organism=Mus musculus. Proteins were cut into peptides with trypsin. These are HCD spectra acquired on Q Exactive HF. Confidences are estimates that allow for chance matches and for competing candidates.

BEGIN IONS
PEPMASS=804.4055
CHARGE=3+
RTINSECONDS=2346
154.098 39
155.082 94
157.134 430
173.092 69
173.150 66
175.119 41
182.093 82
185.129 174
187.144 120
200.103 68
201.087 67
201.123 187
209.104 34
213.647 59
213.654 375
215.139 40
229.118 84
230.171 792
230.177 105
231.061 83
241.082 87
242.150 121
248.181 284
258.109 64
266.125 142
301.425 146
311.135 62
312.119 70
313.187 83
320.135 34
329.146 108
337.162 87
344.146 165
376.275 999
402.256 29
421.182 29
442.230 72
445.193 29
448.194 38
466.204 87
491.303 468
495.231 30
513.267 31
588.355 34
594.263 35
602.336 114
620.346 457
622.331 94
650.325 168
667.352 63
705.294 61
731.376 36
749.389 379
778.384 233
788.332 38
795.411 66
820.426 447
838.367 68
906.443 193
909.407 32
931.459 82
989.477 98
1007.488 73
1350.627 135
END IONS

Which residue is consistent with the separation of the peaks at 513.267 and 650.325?
Spacing 137.058 -> histidine (H), residue mass 137.059.

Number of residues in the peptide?
The peptide has 19 residues.

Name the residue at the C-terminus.
Residue: lysine (K).

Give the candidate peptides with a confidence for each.
ALQEAHQQTLDDLQAEEDK(tmt)
Certainty: confident
Other possibilities: none

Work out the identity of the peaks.
a2 at 157.134; int. EA-CO at 173.092; b2 at 185.129; int. TL-CO at 187.144; int. QA at 200.103; int. EA at 201.087; int. LD-CO at 201.123; int. AH at 209.104; int. TL at 215.139; int. LD at 229.118; whole tag at 230.171; int. DD at 231.061; int. LQ at 242.150; int. QE at 258.109; int. HQ at 266.125; int. QEA-H2O at 311.135; b3 at 313.187; int. QEA at 329.146; int. AHQ at 337.162; int. LDD at 344.146; y1 at 376.275; b4 at 442.230; int. TLDD at 445.193; int. QEAH at 466.204; y2 at 491.303; int. HQQT at 495.231; b5 at 513.267; y3-H2O at 602.336; y3 at 620.346; a6 at 622.331; b6 at 650.325; y4-H2O at 731.376; y4 at 749.389; b7 at 778.384; y5 at 820.426; b8 at 906.443; y6-NH3 at 931.459; b9-H2O at 989.477; b9 at 1007.488; b12 at 1350.627

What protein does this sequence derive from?
Myosin-2 (Myh2, G3UW82), residues 1005 to 1023; it is shared, with other genes numbering 4.

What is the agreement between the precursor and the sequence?
Since the calculated m/z is 804.4011, the error works out to +5.5 ppm.